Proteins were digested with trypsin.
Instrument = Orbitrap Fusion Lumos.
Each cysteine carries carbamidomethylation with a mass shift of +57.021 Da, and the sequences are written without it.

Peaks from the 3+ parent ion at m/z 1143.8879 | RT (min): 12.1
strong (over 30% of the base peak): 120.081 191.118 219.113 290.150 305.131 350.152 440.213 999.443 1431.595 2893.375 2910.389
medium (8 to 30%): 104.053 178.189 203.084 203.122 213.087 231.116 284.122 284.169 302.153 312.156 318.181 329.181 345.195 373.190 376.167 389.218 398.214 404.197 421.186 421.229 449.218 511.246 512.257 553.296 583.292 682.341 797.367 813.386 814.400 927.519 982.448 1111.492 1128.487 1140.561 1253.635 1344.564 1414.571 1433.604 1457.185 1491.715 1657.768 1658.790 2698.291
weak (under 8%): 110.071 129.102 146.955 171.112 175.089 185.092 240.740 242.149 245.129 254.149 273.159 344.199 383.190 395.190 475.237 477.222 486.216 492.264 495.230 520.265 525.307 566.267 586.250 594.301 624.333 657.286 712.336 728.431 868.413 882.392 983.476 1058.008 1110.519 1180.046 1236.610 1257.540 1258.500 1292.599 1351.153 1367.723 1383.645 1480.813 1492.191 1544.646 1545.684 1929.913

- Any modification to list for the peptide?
  Modifications to report: none.

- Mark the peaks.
  284.169	y2 +HK
398.214	y3 +N
512.257	y4 +N
583.292	y5 +A
712.336	y6 +E
813.386	y7 +T
999.443	y9 +GE
1128.487	y10 +E
1257.540	y11 +E
1344.564	y12 +S
1431.595	y13 +S
1657.768	y15 +LI
2698.291	y25
2910.389	y27 +PD
219.113	b2 +FA
350.152	b3 +M
449.218	b4 +V
520.265	b5 +A
129.102	y1-H2O
495.230	y4-NH3
566.267	y5-NH3
1414.571	y13-NH3
2893.375	y27-NH3
1351.153	b26-NH3++
191.118	a2
421.229	a4
492.264	a5
171.112	internal-VA
175.089	internal-AM-CO
185.092	internal-PD-CO
203.084	internal-AM
203.122	internal-MV-CO
213.087	internal-PD
231.116	internal-MV
242.149	internal-QI
284.122	internal-APD
302.153	internal-AMV
312.156	internal-PDV
373.190	internal-AMVA
383.190	internal-VAPD
440.213	internal-PDVQ
486.216	internal-QIED
553.296	internal-PDVQI
682.341	internal-PDVQIE
104.053	M immonium
110.071	H immonium
120.081	F immonium

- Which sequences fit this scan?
  FAMVAPDVQIEDGKGTILISSEEGETEANNHK (confidence 0.99)